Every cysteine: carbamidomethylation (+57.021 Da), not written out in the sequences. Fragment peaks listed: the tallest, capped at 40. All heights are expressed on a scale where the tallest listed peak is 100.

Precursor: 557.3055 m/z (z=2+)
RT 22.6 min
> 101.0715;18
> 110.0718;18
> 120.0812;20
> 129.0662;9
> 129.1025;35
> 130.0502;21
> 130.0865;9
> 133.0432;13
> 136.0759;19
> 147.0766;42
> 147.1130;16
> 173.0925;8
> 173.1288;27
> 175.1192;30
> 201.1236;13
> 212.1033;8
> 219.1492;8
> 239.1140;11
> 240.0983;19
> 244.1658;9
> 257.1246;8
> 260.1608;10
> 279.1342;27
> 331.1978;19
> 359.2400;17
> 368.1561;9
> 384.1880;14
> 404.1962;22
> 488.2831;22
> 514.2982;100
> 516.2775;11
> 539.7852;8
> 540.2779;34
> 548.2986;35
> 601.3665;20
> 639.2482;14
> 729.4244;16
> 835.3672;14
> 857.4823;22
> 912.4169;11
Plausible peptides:
1. QQQQLEALR: firm
Chemical formula: C46H80N16O16
Calculated mass: 1112.5938 Da
Precursor mass error: +2.4 ppm
Backbone bonds with an ion: 6 of 8
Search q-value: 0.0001
Protein: ATP synthase F1 subunit epsilon (LOC116298165, A0A6P8I3I4)
Annotated peaks: 101.0715 a1+, 175.1192 y1+, 239.1140 b2-H2O+, 240.0983 b2-NH3+, 257.1246 b2+, 359.2400 y3+, 368.1561 b3-NH3+, 488.2831 y4+, 548.2986 parent-H2O++, 601.3665 y5+, 729.4244 y6+, 857.4823 y7+

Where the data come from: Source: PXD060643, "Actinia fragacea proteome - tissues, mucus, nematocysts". Sample species: Actinia fragacea. Recorded for this sample: extract: SDT buffer protein extract, trypsin digest. Enzyme used for proteolysis: trypsin. Mass spectrometer Q Exactive HF, fragmentation HCD.